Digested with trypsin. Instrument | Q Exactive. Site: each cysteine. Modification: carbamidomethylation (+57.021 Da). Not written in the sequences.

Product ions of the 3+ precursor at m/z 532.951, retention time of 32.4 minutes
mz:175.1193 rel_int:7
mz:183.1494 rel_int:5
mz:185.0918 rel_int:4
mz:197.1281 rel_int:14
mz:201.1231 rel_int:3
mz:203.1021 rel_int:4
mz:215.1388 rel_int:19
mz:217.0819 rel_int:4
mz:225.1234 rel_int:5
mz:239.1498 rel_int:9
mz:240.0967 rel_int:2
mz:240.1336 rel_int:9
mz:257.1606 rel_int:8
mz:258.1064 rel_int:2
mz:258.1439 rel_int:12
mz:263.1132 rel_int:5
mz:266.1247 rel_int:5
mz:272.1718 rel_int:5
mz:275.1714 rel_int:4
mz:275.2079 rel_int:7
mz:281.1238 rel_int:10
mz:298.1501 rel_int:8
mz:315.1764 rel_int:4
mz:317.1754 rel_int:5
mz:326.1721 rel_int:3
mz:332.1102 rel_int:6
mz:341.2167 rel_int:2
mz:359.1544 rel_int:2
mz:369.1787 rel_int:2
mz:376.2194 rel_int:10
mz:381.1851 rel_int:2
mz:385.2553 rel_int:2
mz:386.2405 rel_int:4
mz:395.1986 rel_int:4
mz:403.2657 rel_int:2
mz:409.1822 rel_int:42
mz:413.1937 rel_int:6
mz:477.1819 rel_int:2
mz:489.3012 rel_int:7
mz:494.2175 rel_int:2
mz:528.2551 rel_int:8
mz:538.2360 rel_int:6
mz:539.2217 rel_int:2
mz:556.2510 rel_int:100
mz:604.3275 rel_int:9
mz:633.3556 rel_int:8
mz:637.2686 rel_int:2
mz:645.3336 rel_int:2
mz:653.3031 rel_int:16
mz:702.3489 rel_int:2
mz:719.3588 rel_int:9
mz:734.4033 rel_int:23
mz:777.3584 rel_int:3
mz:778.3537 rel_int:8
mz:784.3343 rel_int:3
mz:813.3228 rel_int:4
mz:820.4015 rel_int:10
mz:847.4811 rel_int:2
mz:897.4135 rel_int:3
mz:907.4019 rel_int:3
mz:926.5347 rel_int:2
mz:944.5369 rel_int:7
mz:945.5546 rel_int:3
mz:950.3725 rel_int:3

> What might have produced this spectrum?
(+42.01)-THQFPPLTTEQKK
Conf.: 99%

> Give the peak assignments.
| m/z | ion |
|---|---|
| 275.2079 | y2 +KK |
| 403.2657 | y3 +Q |
| 633.3556 | y5 +TE |
| 734.4033 | y6 +T |
| 847.4811 | y7 +L |
| 944.5369 | y8 +P |
| 281.1238 | b2 +(+42.01)-TH |
| 409.1822 | b3 +Q |
| 556.2510 | b4 +F |
| 653.3031 | b5 +P |
| 385.2553 | y3-H2O |
| 386.2405 | y3-NH3 |
| 258.1439 | y4-NH3^2 |
| 926.5347 | y8-H2O |
| 263.1132 | b2-H2O |
| 538.2360 | b4-H2O |
| 539.2217 | b4-NH3 |
| 381.1851 | a3 |
| 528.2551 | a4 |
| 185.0918 | internal-TT-H2O |
| 197.1281 | internal-LT-H2O |
| 203.1021 | internal-TT |
| 215.1388 | internal-LT |
| 240.0967 | internal-EQ-H2O |
| 257.1606 | internal-QK |
| 258.1064 | internal-EQ |
| 266.1247 | internal-HQ |
| 359.1544 | internal-TEQ |
| 413.1937 | internal-HQF |

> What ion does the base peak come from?
m/z 556.2510 corresponds to b4, i.e. the first 4 residues (THQF), charge 1+.